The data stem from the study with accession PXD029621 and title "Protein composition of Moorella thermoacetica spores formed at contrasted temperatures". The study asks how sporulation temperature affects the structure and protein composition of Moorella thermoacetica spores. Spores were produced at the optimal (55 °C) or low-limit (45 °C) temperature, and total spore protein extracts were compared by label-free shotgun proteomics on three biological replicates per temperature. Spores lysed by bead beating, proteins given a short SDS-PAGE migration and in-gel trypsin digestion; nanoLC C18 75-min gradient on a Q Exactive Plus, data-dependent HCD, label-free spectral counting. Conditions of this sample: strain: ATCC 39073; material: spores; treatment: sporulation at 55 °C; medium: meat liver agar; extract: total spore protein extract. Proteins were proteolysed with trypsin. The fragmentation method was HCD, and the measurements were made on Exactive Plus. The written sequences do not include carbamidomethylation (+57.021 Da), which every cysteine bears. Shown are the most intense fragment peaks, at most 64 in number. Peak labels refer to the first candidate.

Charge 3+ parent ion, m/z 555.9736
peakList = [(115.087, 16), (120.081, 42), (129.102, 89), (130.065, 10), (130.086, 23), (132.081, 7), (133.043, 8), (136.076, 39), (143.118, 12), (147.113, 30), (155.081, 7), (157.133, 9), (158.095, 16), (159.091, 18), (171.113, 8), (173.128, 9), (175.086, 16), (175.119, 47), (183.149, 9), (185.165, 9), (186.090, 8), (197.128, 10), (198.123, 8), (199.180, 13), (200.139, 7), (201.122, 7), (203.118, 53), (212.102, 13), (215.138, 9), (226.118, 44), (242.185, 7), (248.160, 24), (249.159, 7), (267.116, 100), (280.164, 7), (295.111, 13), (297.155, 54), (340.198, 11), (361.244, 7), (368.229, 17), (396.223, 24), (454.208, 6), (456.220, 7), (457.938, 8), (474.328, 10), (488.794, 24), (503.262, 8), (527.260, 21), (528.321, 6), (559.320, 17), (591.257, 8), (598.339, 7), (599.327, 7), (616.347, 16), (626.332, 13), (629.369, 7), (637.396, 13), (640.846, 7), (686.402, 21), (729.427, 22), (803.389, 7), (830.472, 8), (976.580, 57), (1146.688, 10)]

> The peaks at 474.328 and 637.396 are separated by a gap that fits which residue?
The observed gap, 163.068, agrees with the residue mass of tyrosine (Y), 163.063.

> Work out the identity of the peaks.
147.113 is y1, 248.160 is y2, 361.244 is y3, 474.328 is y4, 637.396 is y5, 976.580 is y8, 488.794 is y8++, 1146.688 is y10, 686.402 is y12++, 457.938 is y12+++, 295.111 is b2, 591.257 is b5, 129.102 is y1-H2O, 130.086 is y1-NH3, 629.369 is y11-NH3++, 456.220 is b4-CH4SO, 527.260 is b5-CH4SO, 626.332 is b6-CH4SO, 267.116 is a2, 297.155 is int. PQA, 340.198 is int. PNK, 396.223 is int. PQAV, 503.262 is int. PNKY, 616.347 is int. PNKYL, 729.427 is int. PNKYLI, 120.081 is Imm-F, 136.076 is Imm-Y

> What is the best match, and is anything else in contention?
M[+15.9949]FPQAVPNKYLITK
Est. probability: 0.99